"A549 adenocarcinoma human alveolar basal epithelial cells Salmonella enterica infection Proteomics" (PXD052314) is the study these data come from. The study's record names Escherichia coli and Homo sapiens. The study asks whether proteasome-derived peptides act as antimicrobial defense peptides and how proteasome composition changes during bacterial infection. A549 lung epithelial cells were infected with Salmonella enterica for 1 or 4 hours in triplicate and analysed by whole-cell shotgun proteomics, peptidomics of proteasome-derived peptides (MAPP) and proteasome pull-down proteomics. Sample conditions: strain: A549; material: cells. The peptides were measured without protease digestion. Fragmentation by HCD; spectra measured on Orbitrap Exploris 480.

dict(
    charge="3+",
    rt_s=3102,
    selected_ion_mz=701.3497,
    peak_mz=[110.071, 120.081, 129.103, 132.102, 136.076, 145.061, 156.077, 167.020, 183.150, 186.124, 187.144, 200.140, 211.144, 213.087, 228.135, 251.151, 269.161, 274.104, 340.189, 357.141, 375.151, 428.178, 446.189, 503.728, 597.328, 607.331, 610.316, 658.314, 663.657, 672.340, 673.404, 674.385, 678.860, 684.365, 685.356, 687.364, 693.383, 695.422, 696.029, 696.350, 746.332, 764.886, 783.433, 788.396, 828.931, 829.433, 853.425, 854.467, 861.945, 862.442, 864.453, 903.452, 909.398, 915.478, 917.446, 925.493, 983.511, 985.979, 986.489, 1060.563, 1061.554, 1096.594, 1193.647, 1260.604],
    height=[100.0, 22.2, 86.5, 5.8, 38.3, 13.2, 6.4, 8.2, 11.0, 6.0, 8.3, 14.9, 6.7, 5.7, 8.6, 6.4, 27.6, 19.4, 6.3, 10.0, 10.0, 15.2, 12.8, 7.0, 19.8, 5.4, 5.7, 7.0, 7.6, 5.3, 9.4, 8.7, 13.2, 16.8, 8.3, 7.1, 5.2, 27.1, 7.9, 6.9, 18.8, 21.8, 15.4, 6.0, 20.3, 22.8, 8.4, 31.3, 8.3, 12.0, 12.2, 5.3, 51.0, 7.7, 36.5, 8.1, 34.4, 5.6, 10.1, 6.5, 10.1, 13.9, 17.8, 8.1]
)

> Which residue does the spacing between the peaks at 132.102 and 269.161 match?
The two peaks differ by 137.059; this matches histidine (H), residue mass 137.059.

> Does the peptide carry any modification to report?
No modification to report.

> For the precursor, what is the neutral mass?
Computed: 2101.027 Da. Method: (m/z − 1.00728) × 3.

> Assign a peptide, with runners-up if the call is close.
SGETAKGDYPLEAVRMQHL (confidence 99%)

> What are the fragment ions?
110.071 Imm-H, 909.398 b9, 136.076 Imm-Y, 917.446 b17 2+, 983.511 y8, 854.467 y7, 269.161 y2, 829.433 y14 2+ isotope, 764.886 y13 2+, 828.931 y14 2+, 597.328 y10 2+, 274.104 b3, 746.332 b8, 1193.647 y10, 684.365 y5, 783.433 y6, 428.178 b5-H2O, 200.140 internal AK, 1096.594 y9, 678.860 y11 2+, 145.061 b2, 446.189 b5, 864.453 y15 2+, 183.150 internal PL-CO, 986.489 b18 2+ isotope, 375.151 b4, 357.141 b4-H2O, 853.425 b16 2+, 503.728 b10 2+, 211.144 internal PL, 251.151 y2-H2O, 340.189 internal PLE, 186.124 internal KG, 132.102 y1, 610.316 y16 3+, 985.979 b18 2+, 672.340 y18 3+